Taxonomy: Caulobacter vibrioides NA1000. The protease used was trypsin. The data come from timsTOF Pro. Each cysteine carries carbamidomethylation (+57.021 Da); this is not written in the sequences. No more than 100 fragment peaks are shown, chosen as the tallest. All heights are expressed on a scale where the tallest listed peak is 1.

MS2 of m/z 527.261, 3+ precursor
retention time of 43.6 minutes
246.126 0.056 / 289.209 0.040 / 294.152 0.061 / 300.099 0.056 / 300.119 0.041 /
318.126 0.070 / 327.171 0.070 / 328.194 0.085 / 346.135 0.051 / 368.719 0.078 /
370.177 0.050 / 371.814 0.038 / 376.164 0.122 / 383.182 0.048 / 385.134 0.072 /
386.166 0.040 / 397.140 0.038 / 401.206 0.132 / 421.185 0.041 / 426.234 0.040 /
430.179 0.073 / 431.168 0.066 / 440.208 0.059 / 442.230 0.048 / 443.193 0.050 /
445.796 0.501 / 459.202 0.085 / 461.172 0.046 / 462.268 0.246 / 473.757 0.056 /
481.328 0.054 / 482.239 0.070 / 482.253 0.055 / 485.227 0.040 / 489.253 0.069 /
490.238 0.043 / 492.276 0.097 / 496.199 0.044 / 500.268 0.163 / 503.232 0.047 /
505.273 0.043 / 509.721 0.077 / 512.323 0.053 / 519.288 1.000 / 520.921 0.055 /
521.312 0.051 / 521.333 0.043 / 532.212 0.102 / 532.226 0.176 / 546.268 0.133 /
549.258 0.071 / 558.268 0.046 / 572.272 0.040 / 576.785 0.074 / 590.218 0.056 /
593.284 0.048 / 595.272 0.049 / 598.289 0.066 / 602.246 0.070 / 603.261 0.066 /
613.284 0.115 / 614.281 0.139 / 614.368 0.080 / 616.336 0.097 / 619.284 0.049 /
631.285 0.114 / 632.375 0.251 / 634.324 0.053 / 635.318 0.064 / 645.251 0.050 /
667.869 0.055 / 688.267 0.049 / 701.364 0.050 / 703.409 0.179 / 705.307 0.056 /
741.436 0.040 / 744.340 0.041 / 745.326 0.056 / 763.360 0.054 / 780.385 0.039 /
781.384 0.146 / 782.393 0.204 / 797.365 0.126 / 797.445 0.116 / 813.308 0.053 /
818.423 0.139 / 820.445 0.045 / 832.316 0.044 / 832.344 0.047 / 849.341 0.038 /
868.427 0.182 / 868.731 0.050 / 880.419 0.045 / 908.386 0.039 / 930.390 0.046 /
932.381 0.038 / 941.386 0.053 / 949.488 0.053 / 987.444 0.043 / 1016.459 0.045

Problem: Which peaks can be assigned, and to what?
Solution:
ion	m/z
y4	462.268
y5 +G	519.288
y6 +L	632.375
y7 +A	703.409
y8 +D	818.423
y9 +M	949.488
b3 +TES	318.126
b5 +VD	532.226
b6 +V	631.285
y6-H2O	614.368
y8-NH3^2+	401.206
b3-H2O	300.119
b6-H2O	613.284
b9-H2O	930.390
int DVMD	461.172

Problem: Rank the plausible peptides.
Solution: TESVDVMDALGSSIR (confidence 0.99)

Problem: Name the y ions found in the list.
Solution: y4, y5, y6, y7, y8 and y9.